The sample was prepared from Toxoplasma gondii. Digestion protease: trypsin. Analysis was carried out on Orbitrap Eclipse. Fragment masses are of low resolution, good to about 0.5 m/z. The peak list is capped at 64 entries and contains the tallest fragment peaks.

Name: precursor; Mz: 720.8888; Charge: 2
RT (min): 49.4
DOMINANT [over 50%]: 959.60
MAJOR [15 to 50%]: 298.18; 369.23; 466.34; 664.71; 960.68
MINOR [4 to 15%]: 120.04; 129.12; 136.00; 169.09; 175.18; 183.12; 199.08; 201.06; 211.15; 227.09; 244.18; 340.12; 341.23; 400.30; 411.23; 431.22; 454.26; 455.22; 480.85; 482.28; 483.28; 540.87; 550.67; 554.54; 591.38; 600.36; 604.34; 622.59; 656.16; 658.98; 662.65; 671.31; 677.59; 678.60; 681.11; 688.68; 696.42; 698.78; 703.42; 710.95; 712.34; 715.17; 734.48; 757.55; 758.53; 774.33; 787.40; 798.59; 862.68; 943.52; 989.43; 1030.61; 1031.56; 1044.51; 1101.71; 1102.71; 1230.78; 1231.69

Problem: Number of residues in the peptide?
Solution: Length: 14 residues.

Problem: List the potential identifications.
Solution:
#1 LPEAAPLSAETVSR (confident, 99%)

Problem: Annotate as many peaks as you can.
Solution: {"959.60": "y9", "960.68": "y9 isotope", "664.71": "y13++", "454.26": "a5", "482.28": "b5", "183.12": "a2", "411.23": "b4", "1030.61": "y10", "1230.78": "y12", "340.12": "b3", "1101.71": "y11", "175.18": "y1", "1102.71": "y11 isotope", "591.38": "y5", "211.15": "b2", "1231.69": "y12 isotope", "244.18": "y2-H2O"}

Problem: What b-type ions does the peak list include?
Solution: b2, b3, b4 and b5.

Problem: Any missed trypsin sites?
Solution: No, none.